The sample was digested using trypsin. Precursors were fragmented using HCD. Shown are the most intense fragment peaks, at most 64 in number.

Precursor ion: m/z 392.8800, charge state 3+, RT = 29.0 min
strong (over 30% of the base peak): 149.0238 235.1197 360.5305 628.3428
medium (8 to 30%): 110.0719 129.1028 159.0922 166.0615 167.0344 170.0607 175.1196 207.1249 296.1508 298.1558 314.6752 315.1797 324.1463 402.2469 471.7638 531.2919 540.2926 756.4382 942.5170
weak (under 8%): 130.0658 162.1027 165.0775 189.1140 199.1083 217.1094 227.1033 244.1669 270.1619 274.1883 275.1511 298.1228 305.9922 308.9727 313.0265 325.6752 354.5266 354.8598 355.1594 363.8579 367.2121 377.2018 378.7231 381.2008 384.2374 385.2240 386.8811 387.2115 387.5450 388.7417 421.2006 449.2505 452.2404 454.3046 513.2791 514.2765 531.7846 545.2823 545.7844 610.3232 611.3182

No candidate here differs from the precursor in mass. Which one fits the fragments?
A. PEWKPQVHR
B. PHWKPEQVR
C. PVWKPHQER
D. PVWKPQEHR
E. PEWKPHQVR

B
Counting the matched b and y ions gives 3 for A, 14 for B, 2 for C, 2 for D and 5 for E.

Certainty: high
Labelled peaks:
175.12	y1
274.19	y2
402.25	y3
531.29	y4
628.34	y5
314.68	y5(2+)
756.44	y6
378.72	y6(2+)
942.52	y7
471.76	y7(2+)
540.29	y8(2+)
360.53	y8(3+)
235.12	b2
421.20	b3
275.15	b4(2+)
384.24	y3-18
385.22	y3-17
513.28	y4-18
611.32	y5-17
531.78	y8-17(2+)
217.11	b2-18
207.12	a2
386.88	precursor-18(3+)
199.11	PE-28 internal
227.10	PE internal
296.15	HW-28 internal
315.18	WK internal
324.15	HW internal
355.16	PEQ internal
452.24	HWK internal
110.07	imm H
159.09	imm W
387.21	precursor-18(3+) M+1
387.55	precursor-18(3+) M+2